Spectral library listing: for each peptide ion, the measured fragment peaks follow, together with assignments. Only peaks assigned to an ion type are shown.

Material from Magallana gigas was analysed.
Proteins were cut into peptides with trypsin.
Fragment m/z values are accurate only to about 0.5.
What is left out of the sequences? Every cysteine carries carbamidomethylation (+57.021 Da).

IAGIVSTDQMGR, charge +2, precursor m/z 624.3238
242.18 11.2 "b3"
327.32 24.1 "a4"
355.33 18.6 "b4"
426.38 15.5 "a5"
454.38 19.3 "b5"
523.37 23.6 "b6-H2O or y10-H2O²⁺"
606.12 82.8 "y5"
607.03 37.7 "y5+i"
707.31 20.1 "y6"
794.34 92.1 "y7"
795.35 19.6 "y7+i"
893.39 100.0 "y8"
894.41 22.2 "y8+i"
1063.47 16.6 "y10"
P(correct): 99%

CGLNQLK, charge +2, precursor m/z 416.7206
130.06 3.1 "y1-NH3"
133.05 1.5 "a1"
147.09 6.1 "y1"
218.06 7.9 "b2"
260.27 7.0 "y2"
303.20 1.6 "a3"
331.21 15.6 "b3"
388.28 6.1 "y3"
389.34 1.5 "y3+i"
407.90 100.0 "prec-H2O²⁺"
445.20 2.5 "b4"
485.28 2.4 "y4-NH3"
502.28 27.1 "y4"
503.27 7.2 "y4+i"
573.19 3.2 "b5"
615.38 16.4 "y5"
616.35 6.3 "y5+i"
668.34 1.4 "b6-H2O"
669.30 7.9 "b6-NH3"
670.31 2.2 "b6-NH3+i"
672.46 6.3 "y6"
673.52 3.3 "y6+i"
686.33 5.6 "b6"
687.32 2.4 "b6+i"
P(correct): 99%

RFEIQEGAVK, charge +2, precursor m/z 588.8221
246.20 14.1 "y2"
374.28 31.8 "y4"
430.68 14.5 "b7²⁺"
433.18 14.9 "b3"
466.40 10.3 "b8²⁺"
503.23 8.2 "y5"
546.21 11.3 "b4"
580.03 100.0 "prec-H2O²⁺"
674.36 15.9 "b5"
675.36 8.3 "b5+i"
744.43 14.9 "y7"
745.46 7.5 "y7+i"
775.37 8.1 "a6"
803.33 43.7 "b6"
804.32 15.7 "b6+i"
860.39 19.8 "b7"
861.32 10.5 "b7+i"
903.39 9.8 "a8"
931.39 73.1 "b8"
932.43 36.2 "b8+i"
1030.44 69.6 "b9"
1031.45 36.9 "b9+i"
P(correct): 99%

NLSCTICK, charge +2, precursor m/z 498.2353
200.14 5.7 "a2"
228.16 5.6 "b2"
489.43 100.0 "prec-H2O²⁺"
681.37 3.6 "y5"
768.36 27.9 "y6"
769.36 4.3 "y6+i"
P(correct): 99%

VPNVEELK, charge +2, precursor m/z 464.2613
197.10 3.0 "b2"
260.25 10.9 "y2"
414.89 100.0 "y7²⁺"
455.59 8.2 "prec-H2O²⁺"
617.38 3.0 "y5"
668.33 13.4 "b6"
669.39 3.3 "b6+i"
731.40 12.6 "y6"
732.42 4.9 "y6+i"
828.42 9.9 "y7"
829.48 4.6 "y7+i"
P(correct): 99%